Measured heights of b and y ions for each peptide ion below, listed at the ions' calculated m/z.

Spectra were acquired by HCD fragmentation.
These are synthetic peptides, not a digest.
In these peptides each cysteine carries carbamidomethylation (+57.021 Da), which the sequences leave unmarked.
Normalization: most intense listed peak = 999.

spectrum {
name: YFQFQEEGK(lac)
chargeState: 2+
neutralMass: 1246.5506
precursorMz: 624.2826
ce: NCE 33
# peak_mz,Intensity,label
311.139,350,b2
405.198,430,y3
439.198,133,b3
534.241,362,y4
586.266,550,b4
662.299,309,y5
809.368,999,y6
937.426,622,y7
1084.495,280,y8
}

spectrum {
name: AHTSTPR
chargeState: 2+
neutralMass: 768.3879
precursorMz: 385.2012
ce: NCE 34
# peak_mz,Intensity,label
175.119,780,y1
209.103,28,b2
230.629,89,y4 2+
272.172,49,y2
298.145,14,b6 2+
373.219,8,y3
460.251,999,y4
561.299,900,y5
}

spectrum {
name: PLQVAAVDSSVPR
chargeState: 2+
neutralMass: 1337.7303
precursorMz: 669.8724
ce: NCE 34
# peak_mz,Intensity,label
175.119,127,y1
211.144,256,b2
272.172,119,y2
339.203,683,b3
371.240,13,y3
438.271,159,b4
458.272,45,y4
509.308,61,b5
545.304,389,y5
580.345,52,b6
660.331,261,y6
679.414,9,b7
759.400,257,y7
830.437,492,y8
901.474,999,y9
1000.542,618,y10
1128.601,355,y11
1241.685,89,y12
}

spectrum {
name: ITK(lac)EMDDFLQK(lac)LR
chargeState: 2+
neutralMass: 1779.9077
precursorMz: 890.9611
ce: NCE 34
# peak_mz,Intensity,label
175.119,885,y1
215.139,190,b2
288.203,272,y2
415.255,84,b3
488.319,310,y3
544.298,114,b4
616.378,379,y4
729.462,401,y5
876.530,414,y6
991.557,377,y7
1052.460,91,b8
1106.584,701,y8
1237.625,999,y9
1366.667,981,y10
1566.783,333,y11
}

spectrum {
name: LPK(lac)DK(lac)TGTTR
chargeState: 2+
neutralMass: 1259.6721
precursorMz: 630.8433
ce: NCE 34
# peak_mz,Intensity,label
175.119,73,y1
211.144,33,b2
377.214,12,y3
411.260,59,b3
434.236,52,y4
525.775,50,y8 2+
526.287,45,b4
535.283,75,y5
574.301,999,y9 2+
735.400,104,y6
850.427,287,y7
1050.543,241,y8
1147.595,88,y9
}

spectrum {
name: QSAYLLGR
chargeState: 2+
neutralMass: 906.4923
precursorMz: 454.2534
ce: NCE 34
# peak_mz,Intensity,label
175.119,612,y1
216.098,110,b2
232.140,407,y2
287.135,48,b3
311.190,12,y5 2+
345.224,772,y3
458.309,999,y4
621.372,617,y5
692.409,747,y6
779.441,367,y7
}

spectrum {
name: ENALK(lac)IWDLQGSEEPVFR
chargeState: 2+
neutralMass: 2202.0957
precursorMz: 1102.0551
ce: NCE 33
# peak_mz,Intensity,label
175.119,324,y1
244.093,256,b2
315.130,569,b3
322.187,108,y2
428.214,215,b4
518.309,683,y4
628.330,253,b5
647.351,253,y5
741.414,74,b6
776.394,72,y6
863.426,77,y7
920.447,468,y8
1042.520,44,b8
1048.506,243,y9
1161.590,632,y10
1276.617,577,y11
1462.696,999,y12
1575.780,534,y13
1775.896,190,y14
}

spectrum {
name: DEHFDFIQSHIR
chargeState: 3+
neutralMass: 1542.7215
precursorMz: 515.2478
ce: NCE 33
# peak_mz,Intensity,label
175.119,401,y1
213.135,120,y3 2+
245.077,17,b2
256.651,82,y4 2+
288.203,316,y2
320.680,28,y5 2+
322.619,32,b5 2+
377.222,34,y6 2+
382.136,271,b3
425.262,241,y3
450.756,33,y7 2+
508.270,25,y8 2+
512.294,926,y4
529.204,148,b4
581.804,50,y9 2+
640.353,999,y5
644.231,643,b5
650.333,51,y10 2+
753.437,138,y6
791.299,733,b6
900.505,39,y7
904.384,130,b7
1015.532,80,y8
1162.600,31,y9
}

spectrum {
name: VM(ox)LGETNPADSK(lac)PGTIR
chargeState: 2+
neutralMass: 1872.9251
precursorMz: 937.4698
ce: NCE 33
# peak_mz,Intensity,label
175.119,76,y1
247.111,305,b2
288.203,32,y2
360.195,72,b3
389.251,9,y3
417.217,45,b4
446.272,27,y4
543.325,492,y5
546.259,46,b5
557.299,48,y10 2+
647.307,18,b6
743.348,23,b14 2+
743.441,68,y6
761.350,38,b7
814.418,5,y15 2+
830.473,352,y7
858.403,5,b8
887.936,6,y16 2+
929.440,7,b9
945.500,128,y8
1016.537,83,y9
1044.467,7,b10
1113.590,999,y10
1227.633,271,y11
1328.680,269,y12
1457.723,64,y13
1514.745,177,y14
1627.829,140,y15
}

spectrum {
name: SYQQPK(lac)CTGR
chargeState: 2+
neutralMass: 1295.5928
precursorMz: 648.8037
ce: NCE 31
# peak_mz,Intensity,label
175.119,999,y1
232.140,190,y2
251.103,979,b2
333.188,331,y3
379.161,716,b3
507.220,196,b4
804.389,21,b6
}

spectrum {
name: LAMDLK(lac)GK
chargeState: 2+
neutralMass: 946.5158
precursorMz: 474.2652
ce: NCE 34
# peak_mz,Intensity,label
147.113,555,y1
185.128,603,b2
204.134,261,y2
404.250,693,y3
431.196,120,b4
517.334,417,y4
632.361,673,y5
763.402,999,y6
834.439,722,y7
}

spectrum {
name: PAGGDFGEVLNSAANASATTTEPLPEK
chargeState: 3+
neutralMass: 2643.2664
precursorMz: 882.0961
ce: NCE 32
# peak_mz,Intensity,label
147.113,133,y1
169.097,111,b2
187.108,6,y3 2+
226.119,36,b3
276.155,41,y2
283.140,57,b4
373.208,999,y3
398.167,268,b5
486.292,17,y4
545.235,109,b6
583.345,650,y5
602.257,38,b7
712.388,97,y6
715.362,15,y14 2+
731.299,395,b8
813.435,164,y7
830.368,514,b9
851.418,16,y17 2+
907.960,2,y18 2+
914.483,140,y8
943.452,283,b10
957.494,5,y19 2+
1015.531,397,y9
1050.526,4,y21 2+
1057.495,83,b11
1086.568,298,y10
1144.527,41,b12
1173.600,506,y11
1181.574,3,y23 2+
1210.085,12,y24 2+
1215.564,81,b13
1244.637,108,y12
1286.601,94,b14
1358.680,118,y13
1400.644,29,b15
1429.717,61,y14
1471.681,10,b16
1558.713,8,b17
1587.786,2,y16
}

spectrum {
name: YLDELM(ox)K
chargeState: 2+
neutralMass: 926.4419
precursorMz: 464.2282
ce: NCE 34
# peak_mz,Intensity,label
147.113,999,y1
277.155,159,b2
294.148,686,y2
392.182,47,b3
407.232,345,y3
536.275,232,y4
651.302,922,y5
764.386,385,y6
}